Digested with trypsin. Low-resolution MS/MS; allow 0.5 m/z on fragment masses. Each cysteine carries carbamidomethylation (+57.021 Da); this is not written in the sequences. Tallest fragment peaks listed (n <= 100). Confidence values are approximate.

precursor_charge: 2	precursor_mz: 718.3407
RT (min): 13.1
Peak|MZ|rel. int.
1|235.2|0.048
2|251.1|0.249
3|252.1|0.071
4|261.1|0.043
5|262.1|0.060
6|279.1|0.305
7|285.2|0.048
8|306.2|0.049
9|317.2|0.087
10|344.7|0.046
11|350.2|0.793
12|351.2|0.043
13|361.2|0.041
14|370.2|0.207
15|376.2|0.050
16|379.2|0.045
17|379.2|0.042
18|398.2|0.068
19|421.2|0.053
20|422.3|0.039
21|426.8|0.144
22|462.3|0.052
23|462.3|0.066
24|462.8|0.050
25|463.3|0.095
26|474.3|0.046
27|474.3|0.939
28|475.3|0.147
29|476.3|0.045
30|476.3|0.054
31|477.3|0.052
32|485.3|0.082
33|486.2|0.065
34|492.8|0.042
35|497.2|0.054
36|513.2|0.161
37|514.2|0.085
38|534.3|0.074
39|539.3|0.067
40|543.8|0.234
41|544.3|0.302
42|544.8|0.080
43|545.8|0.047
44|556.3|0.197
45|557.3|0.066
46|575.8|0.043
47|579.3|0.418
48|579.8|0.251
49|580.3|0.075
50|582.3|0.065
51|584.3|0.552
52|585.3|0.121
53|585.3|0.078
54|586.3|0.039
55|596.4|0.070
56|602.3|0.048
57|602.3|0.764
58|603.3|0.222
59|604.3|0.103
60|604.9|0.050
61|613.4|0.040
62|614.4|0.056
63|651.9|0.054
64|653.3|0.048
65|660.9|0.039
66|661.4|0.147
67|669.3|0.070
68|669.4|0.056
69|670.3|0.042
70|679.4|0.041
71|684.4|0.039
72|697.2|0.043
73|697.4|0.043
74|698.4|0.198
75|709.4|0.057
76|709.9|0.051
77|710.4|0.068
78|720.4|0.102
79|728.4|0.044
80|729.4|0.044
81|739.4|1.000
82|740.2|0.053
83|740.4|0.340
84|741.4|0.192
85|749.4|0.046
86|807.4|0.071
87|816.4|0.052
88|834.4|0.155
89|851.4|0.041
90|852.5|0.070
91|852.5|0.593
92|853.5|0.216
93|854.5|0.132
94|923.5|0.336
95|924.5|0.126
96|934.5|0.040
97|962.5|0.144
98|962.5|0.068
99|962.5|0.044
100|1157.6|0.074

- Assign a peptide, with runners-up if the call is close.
  DYAYALHQPMAR
How sure: 99%
Could also be: nothing close

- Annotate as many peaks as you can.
  474.3 y4
602.3 y5
739.4 y6
370.2 y6^2
852.5 y7
426.8 y7^2
923.5 y8
543.8 y9^2
1157.6 y10
579.3 y10^2
279.1 b2
350.2 b3
513.2 b4
584.3 b5
697.4 b6
834.4 b7
962.5 b8
261.1 b2-H2O
679.4 b6-H2O
816.4 b7-H2O
251.1 a2
485.3 a4
556.3 a5
669.3 a6
934.5 a8
351.2 b3 13C
475.3 y4 13C
603.3 y5 13C
740.2 y6 13C
853.5 y7 13C
924.5 y8 13C

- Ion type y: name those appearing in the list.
  y4, y5, y6, y7, y8, y9 and y10.

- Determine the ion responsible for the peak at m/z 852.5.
  m/z 852.5 is labelled y7, which refers to the last 7 residues (LHQPMAR), charge 1+.